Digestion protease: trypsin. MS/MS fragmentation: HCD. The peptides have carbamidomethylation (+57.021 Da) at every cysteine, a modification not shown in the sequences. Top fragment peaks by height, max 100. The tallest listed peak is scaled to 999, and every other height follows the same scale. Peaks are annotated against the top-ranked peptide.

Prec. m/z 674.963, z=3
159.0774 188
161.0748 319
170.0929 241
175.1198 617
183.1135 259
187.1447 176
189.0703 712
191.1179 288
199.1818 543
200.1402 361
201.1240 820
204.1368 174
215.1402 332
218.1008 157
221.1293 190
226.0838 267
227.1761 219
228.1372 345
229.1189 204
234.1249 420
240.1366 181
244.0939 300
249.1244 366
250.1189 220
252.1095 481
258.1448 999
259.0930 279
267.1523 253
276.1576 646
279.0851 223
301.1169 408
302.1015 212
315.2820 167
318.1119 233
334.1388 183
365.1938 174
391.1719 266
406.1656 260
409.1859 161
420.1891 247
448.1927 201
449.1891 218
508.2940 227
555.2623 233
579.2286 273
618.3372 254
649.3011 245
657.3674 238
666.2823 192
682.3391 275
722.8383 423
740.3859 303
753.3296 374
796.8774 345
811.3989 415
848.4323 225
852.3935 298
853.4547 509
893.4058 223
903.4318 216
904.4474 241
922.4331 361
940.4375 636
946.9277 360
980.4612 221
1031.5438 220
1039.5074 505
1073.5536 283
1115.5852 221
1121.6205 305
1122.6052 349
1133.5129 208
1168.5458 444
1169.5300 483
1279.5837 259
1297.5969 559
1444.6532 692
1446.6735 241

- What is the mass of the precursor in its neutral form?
  M = (m/z − 1.00728) × 3 = 2021.867 Da.

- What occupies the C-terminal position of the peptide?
  Lysine [K].

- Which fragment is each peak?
  276.1576 y2, 682.3391 y5, 811.3989 y6, 940.4375 y7, 1039.5074 y8, 1168.5458 y9, 1297.5969 y10, 649.3011 y10 2+, 1444.6532 y11, 722.8383 y11 2+, 189.0703 b2, 318.1119 b3, 579.2286 b5, 258.1448 y2-H2O, 922.4331 y7-H2O, 1279.5837 y10-H2O, 161.0748 a2, 301.1169 internal GEN, 406.1656 internal FEE

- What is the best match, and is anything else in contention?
  1. MGENFFEEVEEKYDEK [near certain, 99%]

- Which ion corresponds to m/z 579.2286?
  Peak m/z 579.2286 -> b5: the first 5 residues (MGENF), charge 1+.

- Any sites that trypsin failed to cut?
  The chain stayed uncut after K12, which makes 1.